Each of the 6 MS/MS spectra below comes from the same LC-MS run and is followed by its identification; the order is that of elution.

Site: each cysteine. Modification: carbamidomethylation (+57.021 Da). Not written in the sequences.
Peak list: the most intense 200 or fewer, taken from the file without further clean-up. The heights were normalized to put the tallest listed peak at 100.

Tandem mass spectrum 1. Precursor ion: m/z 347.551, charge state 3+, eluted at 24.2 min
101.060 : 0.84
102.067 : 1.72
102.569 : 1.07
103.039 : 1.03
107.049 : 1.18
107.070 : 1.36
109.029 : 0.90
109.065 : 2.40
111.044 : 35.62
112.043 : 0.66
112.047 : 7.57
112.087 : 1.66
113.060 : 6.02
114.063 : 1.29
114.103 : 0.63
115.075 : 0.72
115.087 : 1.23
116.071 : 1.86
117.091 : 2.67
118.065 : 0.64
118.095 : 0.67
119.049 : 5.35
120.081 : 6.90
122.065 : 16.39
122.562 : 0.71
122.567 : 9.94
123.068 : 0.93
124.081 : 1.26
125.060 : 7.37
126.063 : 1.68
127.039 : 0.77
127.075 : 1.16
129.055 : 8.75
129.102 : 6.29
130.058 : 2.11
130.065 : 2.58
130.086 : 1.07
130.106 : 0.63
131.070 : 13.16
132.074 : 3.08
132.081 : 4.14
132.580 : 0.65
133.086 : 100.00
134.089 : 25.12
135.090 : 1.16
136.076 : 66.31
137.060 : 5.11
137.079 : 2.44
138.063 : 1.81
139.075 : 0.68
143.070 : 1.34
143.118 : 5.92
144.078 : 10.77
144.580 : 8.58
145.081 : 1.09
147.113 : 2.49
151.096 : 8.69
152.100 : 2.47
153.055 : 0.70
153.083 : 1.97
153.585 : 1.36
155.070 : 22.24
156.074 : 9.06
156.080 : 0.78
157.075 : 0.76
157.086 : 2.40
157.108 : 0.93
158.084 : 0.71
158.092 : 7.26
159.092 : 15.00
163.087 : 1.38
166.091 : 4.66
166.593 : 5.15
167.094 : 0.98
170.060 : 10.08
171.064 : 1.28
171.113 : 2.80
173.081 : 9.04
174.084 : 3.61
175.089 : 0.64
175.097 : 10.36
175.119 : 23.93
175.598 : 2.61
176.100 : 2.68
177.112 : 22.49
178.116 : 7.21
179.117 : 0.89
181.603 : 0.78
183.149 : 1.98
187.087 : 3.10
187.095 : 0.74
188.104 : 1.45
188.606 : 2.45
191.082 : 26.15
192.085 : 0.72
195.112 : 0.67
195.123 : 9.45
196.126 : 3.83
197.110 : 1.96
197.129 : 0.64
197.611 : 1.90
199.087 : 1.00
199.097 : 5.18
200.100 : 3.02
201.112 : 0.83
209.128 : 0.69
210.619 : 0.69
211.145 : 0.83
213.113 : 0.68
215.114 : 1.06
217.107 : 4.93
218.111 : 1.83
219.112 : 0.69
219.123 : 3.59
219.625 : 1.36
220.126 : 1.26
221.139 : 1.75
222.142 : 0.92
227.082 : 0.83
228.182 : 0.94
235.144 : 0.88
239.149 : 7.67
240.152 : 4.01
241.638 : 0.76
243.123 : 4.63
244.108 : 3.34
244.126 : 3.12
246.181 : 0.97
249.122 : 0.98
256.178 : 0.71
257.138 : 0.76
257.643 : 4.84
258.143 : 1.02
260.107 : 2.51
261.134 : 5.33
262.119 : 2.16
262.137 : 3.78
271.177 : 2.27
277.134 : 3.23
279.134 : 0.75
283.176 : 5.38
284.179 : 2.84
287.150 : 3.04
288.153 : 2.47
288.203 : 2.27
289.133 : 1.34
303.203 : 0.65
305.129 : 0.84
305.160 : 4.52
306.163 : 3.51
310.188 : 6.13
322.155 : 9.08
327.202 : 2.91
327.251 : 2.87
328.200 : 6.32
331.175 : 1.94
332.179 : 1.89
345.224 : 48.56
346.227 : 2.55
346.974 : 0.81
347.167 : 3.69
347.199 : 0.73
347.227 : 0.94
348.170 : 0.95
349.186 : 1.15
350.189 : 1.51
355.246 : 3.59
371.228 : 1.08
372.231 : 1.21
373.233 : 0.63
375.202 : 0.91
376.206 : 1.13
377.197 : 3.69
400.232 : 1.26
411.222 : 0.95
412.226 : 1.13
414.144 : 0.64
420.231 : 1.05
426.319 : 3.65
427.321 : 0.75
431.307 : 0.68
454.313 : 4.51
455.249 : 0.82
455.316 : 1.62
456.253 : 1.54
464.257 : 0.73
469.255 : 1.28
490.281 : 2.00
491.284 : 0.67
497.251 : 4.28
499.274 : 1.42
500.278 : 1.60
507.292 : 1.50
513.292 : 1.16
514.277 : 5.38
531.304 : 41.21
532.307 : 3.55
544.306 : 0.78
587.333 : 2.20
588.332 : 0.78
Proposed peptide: RVVVPIAMR 0.90
Intensity explained: 8%
Matched peaks:
| m/z | ion |
|---|---|
| 112.087 | Imm-R-NH3 |
| 120.081 | b2-NH3^2 |
| 157.108 | y1-H2O |
| 158.092 | y1-NH3 |
| 175.119 | y1 |
| 228.182 | a2 |
| 239.149 | b2-NH3 |
| 256.178 | b2 |
| 289.133 | y2-NH3 |
| 327.251 | a3 |
| 355.246 | b3 |
| 377.197 | y3 |
| 426.319 | a4 |
| 427.321 | a4+i |
| 454.313 | b4 |
| 455.316 | b4+i |
| 490.281 | y4 |
| 491.284 | y4+i |
| 587.333 | y5 |
| 588.332 | y5+i |

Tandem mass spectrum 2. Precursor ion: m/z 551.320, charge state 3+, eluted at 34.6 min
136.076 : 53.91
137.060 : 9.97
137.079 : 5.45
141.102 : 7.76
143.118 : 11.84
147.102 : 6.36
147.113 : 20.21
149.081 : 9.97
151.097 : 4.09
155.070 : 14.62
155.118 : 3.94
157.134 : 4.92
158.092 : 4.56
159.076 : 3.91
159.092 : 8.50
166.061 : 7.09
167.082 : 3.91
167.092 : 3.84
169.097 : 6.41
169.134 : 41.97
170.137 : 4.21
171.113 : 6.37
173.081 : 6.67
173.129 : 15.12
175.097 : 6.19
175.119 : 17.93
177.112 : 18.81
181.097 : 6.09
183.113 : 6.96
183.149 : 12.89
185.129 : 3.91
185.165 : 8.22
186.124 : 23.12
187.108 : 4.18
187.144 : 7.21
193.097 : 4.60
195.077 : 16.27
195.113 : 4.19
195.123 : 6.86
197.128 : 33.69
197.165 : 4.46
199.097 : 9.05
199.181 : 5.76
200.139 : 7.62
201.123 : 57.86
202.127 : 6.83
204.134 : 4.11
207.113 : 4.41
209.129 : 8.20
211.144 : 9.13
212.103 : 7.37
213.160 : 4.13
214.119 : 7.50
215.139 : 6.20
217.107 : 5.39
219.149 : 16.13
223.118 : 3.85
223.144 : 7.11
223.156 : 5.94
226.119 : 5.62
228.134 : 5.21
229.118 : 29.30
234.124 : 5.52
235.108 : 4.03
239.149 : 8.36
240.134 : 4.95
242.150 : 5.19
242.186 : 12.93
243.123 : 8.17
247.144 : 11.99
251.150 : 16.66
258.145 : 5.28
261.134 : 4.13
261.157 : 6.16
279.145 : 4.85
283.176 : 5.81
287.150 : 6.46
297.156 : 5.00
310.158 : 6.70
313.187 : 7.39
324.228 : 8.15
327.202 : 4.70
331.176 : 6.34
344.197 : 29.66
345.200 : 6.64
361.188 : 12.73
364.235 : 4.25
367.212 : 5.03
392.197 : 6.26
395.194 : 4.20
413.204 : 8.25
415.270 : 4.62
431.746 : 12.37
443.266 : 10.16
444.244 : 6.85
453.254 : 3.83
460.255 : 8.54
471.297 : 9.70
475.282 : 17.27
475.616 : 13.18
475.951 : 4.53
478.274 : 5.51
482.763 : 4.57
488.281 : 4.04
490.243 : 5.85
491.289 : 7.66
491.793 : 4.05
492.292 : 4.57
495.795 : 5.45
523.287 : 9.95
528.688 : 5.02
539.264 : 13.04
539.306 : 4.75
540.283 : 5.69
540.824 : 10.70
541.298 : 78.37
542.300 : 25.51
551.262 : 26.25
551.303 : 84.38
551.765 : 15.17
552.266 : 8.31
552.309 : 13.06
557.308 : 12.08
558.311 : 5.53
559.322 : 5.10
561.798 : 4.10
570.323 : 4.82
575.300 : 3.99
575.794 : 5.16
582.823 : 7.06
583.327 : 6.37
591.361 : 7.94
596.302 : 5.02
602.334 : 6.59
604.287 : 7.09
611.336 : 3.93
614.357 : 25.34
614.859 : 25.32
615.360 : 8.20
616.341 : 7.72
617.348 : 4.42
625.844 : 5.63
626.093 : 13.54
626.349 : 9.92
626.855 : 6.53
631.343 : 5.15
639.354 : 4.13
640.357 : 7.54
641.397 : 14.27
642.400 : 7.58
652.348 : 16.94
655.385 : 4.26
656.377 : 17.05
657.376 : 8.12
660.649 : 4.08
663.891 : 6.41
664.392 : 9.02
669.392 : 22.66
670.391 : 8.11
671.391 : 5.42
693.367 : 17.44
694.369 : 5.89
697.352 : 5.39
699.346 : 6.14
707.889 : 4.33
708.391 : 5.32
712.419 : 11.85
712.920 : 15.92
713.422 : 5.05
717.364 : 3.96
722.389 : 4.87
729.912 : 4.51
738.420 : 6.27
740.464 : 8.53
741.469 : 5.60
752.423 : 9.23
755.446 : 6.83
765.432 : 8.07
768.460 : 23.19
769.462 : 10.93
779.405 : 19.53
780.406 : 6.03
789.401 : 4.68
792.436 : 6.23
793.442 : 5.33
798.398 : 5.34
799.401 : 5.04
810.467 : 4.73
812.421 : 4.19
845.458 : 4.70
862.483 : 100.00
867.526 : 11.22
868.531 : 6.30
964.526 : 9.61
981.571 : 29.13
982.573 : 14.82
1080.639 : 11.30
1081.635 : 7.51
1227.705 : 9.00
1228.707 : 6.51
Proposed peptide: VEPVFVNVVKPPAEK 0.99
Intensity explained: 33%
Matched peaks:
| m/z | ion |
|---|---|
| 147.113 | y1 |
| 201.123 | a2 |
| 202.127 | a2+i |
| 229.118 | b2 |
| 258.145 | y2-H2O |
| 313.187 | int. VNV |
| 344.197 | int. PVF |
| 345.200 | int. PVF+i |
| 361.188 | int. FVN |
| 395.194 | int. PPAE |
| 443.266 | int. PVFV |
| 444.244 | y4 |
| 460.255 | int. VFVN |
| 475.282 | y13^3 |
| 475.616 | y13^3+i |
| 475.951 | y13^3+2i |
| 491.289 | y9^2 |
| 491.793 | y9^2+i |
| 492.292 | y9^2+2i |
| 523.287 | y5-H2O |
| 540.824 | y10^2 |
| 541.298 | y5 |
| 542.300 | y5+i |
| 557.308 | int. PVFVN |
| 558.311 | int. PVFVN+i |
| 614.357 | y11^2 |
| 614.859 | y11^2+i |
| 615.360 | y11^2+2i |
| 655.385 | y12-NH3^2 |
| 656.377 | int. PVFVNV |
| 657.376 | int. PVFVNV+i |
| 663.891 | y12^2 |
| 664.392 | y12^2+i |
| 669.392 | y6 |
| 670.391 | y6+i |
| 671.391 | y6+2i |
| 712.419 | y13^2 |
| 712.920 | y13^2+i |
| 713.422 | y13^2+2i |
| 768.460 | y7 |
| 769.462 | y7+i |
| 867.526 | y8 |
| 868.531 | y8+i |
| 981.571 | y9 |
| 982.573 | y9+i |
| 1080.639 | y10 |
| 1081.635 | y10+i |
| 1227.705 | y11 |
| 1228.707 | y11+i |

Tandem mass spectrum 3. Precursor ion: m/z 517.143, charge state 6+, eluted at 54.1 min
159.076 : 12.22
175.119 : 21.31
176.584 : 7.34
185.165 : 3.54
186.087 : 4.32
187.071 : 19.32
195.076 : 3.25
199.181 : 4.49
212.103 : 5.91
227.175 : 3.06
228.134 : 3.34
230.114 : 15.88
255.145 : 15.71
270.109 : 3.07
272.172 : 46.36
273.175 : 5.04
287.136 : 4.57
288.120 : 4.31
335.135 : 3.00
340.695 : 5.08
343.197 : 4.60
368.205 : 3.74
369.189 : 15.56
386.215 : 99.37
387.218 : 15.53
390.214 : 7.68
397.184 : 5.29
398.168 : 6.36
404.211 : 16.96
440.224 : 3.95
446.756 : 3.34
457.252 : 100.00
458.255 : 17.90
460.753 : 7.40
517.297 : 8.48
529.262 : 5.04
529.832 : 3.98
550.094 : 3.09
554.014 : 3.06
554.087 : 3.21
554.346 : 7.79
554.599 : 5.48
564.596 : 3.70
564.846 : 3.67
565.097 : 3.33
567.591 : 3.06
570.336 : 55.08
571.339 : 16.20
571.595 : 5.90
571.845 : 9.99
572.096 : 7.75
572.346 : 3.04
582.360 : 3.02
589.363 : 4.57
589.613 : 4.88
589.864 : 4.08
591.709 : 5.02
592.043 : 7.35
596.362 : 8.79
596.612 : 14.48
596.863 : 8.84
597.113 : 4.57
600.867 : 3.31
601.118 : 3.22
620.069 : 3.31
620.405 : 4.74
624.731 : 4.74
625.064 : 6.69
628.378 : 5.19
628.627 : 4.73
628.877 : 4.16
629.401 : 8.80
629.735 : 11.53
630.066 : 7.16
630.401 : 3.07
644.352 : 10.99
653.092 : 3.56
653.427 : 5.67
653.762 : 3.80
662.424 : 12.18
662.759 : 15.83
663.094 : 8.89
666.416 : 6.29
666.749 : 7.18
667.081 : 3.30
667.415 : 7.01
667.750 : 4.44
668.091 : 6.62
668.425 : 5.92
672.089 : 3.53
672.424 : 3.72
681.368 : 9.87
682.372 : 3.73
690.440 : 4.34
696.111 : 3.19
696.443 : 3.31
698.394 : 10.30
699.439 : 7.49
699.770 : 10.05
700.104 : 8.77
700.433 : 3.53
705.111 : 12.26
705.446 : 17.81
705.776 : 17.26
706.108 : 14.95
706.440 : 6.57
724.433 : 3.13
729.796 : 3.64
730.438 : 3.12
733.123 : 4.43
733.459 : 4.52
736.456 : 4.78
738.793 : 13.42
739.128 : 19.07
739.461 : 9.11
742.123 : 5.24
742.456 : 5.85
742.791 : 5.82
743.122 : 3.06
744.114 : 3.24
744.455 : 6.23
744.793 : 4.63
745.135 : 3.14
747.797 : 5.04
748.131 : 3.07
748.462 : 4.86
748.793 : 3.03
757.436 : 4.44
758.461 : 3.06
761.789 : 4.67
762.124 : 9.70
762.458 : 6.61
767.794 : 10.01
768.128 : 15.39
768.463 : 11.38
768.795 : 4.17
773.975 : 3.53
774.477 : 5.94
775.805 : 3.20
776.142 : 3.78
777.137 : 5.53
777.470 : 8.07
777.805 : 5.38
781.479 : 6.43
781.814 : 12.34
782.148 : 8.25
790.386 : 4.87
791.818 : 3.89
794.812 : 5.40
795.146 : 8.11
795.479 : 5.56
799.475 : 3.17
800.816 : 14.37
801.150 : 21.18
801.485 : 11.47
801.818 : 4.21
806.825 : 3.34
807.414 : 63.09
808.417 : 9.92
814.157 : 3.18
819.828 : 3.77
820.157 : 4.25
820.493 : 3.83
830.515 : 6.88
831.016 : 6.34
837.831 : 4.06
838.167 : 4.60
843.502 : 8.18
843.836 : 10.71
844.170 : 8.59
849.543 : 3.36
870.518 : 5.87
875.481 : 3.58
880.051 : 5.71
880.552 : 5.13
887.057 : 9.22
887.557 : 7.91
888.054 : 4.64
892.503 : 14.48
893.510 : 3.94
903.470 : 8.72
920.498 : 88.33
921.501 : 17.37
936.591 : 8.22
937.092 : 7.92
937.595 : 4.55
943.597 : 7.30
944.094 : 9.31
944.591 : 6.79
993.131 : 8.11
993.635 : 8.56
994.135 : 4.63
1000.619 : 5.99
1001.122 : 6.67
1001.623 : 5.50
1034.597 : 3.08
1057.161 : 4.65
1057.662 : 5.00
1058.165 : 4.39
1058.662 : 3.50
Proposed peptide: ADTQLLLLRLTKGEISKHGLLVQLANPR 0.90
Intensity explained: 37%
Matched peaks:
| m/z | ion |
|---|---|
| 159.076 | a2 |
| 175.119 | y1 |
| 186.087 | int. AN |
| 187.071 | b2 |
| 199.181 | int. LL-CO |
| 212.103 | int. NP |
| 227.175 | int. LL |
| 228.134 | int. VQ |
| 230.114 | int. TQ |
| 255.145 | y2-NH3 |
| 270.109 | b3-H2O |
| 272.172 | y2 |
| 273.175 | y2+i |
| 288.120 | b3 |
| 343.197 | int. TQL |
| 368.205 | y3-H2O |
| 369.189 | y3-NH3 |
| 386.215 | y3 |
| 387.218 | y3+i |
| 398.168 | b4-H2O |
| 440.224 | y4-NH3 |
| 457.252 | y4 |
| 458.255 | y4+i |
| 529.262 | b5 |
| 570.336 | y5 |
| 571.339 | y5+i |
| 681.368 | y6-NH3 |
| 682.372 | y6-NH3+i |
| 698.394 | y6 |
| 744.114 | y20^3 |
| 744.455 | y20^3+i |
| 744.793 | y20^3+2i |
| 767.794 | b21^3 |
| 768.128 | b21^3+i |
| 768.463 | b21^3+2i |
| 768.795 | b21^3+3i |
| 800.816 | b22^3 |
| 801.150 | b22^3+i |
| 801.485 | b22^3+2i |
| 801.818 | b22^3+3i |
| 843.502 | b23^3 |
| 843.836 | b23^3+i |
| 844.170 | b23^3+2i |

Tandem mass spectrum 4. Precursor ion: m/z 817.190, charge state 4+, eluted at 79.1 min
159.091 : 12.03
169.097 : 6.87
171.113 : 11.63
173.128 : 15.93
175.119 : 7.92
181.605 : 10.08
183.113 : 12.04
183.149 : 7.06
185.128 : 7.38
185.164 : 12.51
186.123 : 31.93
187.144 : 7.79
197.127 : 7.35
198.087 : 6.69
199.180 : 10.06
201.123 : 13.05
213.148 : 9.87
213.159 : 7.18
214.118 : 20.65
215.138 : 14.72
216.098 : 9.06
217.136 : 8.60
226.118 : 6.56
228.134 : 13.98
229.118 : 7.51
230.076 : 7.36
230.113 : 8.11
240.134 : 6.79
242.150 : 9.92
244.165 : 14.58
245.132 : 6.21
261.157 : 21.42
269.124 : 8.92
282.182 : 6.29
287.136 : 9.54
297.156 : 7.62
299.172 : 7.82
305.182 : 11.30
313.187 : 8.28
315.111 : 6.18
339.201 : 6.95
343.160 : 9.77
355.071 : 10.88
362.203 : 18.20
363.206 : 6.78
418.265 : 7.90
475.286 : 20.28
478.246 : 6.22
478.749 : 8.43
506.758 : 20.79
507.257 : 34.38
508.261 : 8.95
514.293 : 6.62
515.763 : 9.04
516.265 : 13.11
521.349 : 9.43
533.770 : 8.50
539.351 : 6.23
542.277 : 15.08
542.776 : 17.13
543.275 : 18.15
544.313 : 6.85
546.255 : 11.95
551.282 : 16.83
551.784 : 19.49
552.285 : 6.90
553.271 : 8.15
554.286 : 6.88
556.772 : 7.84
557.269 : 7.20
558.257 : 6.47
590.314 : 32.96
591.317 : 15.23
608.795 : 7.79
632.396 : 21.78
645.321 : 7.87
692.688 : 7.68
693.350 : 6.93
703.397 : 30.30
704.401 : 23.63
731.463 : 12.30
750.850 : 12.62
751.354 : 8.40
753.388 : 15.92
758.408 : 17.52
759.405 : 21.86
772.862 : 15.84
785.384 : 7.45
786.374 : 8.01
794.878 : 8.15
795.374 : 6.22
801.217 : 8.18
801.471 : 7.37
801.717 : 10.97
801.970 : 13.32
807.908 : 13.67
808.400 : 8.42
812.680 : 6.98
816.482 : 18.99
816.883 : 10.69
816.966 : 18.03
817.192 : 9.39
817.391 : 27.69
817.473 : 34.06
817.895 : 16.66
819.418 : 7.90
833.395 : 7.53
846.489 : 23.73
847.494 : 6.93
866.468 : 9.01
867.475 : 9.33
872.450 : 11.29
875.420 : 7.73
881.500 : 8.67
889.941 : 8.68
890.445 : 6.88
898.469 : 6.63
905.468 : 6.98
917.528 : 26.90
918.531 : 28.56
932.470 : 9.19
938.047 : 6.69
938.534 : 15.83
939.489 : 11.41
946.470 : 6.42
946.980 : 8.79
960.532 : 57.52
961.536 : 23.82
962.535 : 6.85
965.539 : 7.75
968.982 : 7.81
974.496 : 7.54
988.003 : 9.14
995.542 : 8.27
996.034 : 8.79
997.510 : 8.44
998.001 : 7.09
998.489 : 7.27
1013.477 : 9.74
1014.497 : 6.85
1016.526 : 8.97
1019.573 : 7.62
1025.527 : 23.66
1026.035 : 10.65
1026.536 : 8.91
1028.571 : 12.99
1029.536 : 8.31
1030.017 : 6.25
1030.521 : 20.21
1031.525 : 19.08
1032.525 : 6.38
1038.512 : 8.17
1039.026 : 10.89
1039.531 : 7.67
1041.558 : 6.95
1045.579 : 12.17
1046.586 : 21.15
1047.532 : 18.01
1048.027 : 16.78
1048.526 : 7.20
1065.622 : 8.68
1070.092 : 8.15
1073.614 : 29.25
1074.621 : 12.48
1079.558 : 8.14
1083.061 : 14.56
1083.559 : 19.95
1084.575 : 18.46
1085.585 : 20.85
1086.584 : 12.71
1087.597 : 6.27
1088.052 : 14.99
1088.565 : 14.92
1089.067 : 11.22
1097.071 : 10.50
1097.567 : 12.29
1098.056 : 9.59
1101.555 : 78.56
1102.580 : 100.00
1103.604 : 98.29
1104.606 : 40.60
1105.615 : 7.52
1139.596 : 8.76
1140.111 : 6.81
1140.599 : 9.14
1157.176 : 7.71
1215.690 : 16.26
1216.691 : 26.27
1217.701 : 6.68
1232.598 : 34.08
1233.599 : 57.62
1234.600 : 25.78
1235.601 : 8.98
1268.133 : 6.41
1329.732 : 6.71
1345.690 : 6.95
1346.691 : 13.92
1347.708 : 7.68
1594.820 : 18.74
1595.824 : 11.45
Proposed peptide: NVVTSHSKDSMTSKYLLTTVINDVTLLTGK 0.90
Intensity explained: 16%
Matched peaks:
| m/z | ion |
|---|---|
| 186.123 | a2 |
| 201.123 | y4-NH3^2 |
| 214.118 | b2 |
| 305.182 | y3 |
| 313.187 | b3 |
| 418.265 | y4 |
| 632.396 | y6 |
| 731.463 | y7 |
| 812.680 | p-H2O^4 |
| 817.192 | p^4 |
| 833.395 | b15^2 |
| 846.489 | y8 |
| 847.494 | y8+i |
| 889.941 | b16^2 |
| 890.445 | b16^2+i |
| 938.047 | y17-NH3^2 |
| 946.470 | b17^2 |
| 946.980 | b17^2+i |
| 960.532 | y9 |
| 961.536 | y9+i |
| 962.535 | y9+2i |
| 988.003 | b18-H2O^2 |
| 1038.512 | b19-H2O^2 |
| 1047.532 | b19^2 |
| 1048.027 | b19^2+i |
| 1048.526 | b19^2+2i |
| 1073.614 | y10 |
| 1074.621 | y10+i |
| 1088.052 | b20-H2O^2 |
| 1097.071 | b20^2 |
| 1097.567 | b20^2+i |
| 1268.133 | b23^2 |

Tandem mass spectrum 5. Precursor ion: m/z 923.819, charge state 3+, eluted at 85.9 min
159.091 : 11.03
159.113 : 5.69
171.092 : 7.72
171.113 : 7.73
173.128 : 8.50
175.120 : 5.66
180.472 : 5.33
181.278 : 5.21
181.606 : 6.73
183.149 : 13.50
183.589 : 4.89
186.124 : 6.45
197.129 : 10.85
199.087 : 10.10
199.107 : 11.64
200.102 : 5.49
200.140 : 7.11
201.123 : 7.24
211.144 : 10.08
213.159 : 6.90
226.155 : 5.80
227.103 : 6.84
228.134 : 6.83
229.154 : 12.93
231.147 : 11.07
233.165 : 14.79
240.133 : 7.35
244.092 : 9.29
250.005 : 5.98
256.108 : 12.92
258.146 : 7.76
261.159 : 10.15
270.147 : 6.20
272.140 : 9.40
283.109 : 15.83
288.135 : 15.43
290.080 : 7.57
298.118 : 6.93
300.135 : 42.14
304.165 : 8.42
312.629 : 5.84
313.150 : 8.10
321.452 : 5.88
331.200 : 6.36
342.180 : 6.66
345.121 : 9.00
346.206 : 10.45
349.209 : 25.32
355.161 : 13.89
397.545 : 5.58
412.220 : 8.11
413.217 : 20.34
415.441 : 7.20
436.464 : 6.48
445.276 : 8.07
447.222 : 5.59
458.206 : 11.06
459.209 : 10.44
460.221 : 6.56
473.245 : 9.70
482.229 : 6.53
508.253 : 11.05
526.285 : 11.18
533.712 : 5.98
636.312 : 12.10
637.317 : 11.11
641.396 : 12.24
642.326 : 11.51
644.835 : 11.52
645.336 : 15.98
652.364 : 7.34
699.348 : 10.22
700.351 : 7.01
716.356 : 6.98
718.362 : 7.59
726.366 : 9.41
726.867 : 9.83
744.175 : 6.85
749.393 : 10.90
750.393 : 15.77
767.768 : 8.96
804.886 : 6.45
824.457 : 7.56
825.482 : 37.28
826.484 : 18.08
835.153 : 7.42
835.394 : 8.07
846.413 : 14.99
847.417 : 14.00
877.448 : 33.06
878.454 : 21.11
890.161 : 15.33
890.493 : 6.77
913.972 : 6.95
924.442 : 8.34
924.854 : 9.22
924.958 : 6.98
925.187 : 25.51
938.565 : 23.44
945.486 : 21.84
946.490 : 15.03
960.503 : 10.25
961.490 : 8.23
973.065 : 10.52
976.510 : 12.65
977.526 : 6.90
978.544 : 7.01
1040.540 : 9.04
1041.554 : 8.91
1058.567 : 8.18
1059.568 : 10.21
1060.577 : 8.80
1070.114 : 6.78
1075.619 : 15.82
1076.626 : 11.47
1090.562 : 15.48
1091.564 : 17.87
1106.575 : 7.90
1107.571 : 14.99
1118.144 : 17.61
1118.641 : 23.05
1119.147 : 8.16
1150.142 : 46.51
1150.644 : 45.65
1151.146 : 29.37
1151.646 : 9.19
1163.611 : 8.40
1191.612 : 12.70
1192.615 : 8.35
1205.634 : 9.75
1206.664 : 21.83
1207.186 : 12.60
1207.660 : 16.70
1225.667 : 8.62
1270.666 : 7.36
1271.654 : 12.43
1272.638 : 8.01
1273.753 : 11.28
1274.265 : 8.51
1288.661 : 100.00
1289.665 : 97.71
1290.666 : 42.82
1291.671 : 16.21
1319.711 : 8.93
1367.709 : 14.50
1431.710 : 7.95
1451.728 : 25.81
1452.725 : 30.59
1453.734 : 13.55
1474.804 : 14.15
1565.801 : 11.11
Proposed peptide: FLPSCILAGFVIYPTNVQIQFGER 0.99
Intensity explained: 33%
Matched peaks:
| m/z | ion |
|---|---|
| 175.120 | y1 |
| 233.165 | a2 |
| 261.159 | b2 |
| 304.165 | y2 |
| 313.150 | int. PTN |
| 345.121 | int. PSC |
| 412.220 | int. PTNV |
| 458.206 | int. LPSC |
| 508.253 | y4 |
| 636.312 | y5 |
| 642.326 | int. PSCILA |
| 644.835 | y11^2 |
| 645.336 | y11^2+i |
| 718.362 | b6 |
| 726.366 | y12^2 |
| 726.867 | y12^2+i |
| 749.393 | y6 |
| 877.448 | y7 |
| 878.454 | y7+i |
| 961.490 | y17-NH3^2 |
| 976.510 | y8 |
| 1090.562 | y9 |
| 1091.564 | y9+i |
| 1106.575 | b10 |
| 1191.612 | y10 |
| 1192.615 | y10+i |
| 1205.634 | b11 |
| 1270.666 | y11-H2O |
| 1288.661 | y11 |
| 1289.665 | y11+i |
| 1290.666 | y11+2i |
| 1291.671 | y11+3i |
| 1451.728 | y12 |
| 1452.725 | y12+i |
| 1453.734 | y12+2i |

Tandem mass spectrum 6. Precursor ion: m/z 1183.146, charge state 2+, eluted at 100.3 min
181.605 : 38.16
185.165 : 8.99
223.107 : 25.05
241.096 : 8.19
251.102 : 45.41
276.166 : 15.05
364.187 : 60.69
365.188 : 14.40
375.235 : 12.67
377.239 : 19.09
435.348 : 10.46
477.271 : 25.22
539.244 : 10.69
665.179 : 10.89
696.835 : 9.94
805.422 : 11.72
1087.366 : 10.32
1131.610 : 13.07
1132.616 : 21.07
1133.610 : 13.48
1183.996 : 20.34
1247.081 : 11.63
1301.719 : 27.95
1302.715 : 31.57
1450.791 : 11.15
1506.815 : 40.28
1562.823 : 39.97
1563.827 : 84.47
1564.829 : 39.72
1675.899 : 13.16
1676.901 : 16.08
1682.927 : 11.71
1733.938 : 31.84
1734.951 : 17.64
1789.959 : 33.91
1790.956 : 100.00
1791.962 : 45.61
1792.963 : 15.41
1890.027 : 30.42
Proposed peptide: SYILVGGLGGFGLELTNWLVTR 0.90
Intensity explained: 37%
Matched peaks:
| m/z | ion |
|---|---|
| 223.107 | a2 |
| 251.102 | b2 |
| 276.166 | y2 |
| 364.187 | b3 |
| 365.188 | b3+i |
| 375.235 | y3 |
| 477.271 | b4 |
| 1131.610 | y9 |
| 1301.719 | y11 |
| 1302.715 | y11+i |
| 1562.823 | y14 |
| 1675.899 | y15 |
| 1676.901 | y15+i |
| 1789.959 | y17 |

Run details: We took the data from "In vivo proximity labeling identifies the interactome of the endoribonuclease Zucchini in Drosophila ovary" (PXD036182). The specimen is from Drosophila melanogaster. Experimental condition: material: ovary; genotype: transgenic Zucchini-TurboID; treatment: bait: Zucchini-TurboID; extract: streptavidin-enriched biotinylated peptides. Cleaved with trypsin. The peptide ions were fragmented by HCD; the mass spectrometer was Orbitrap Eclipse.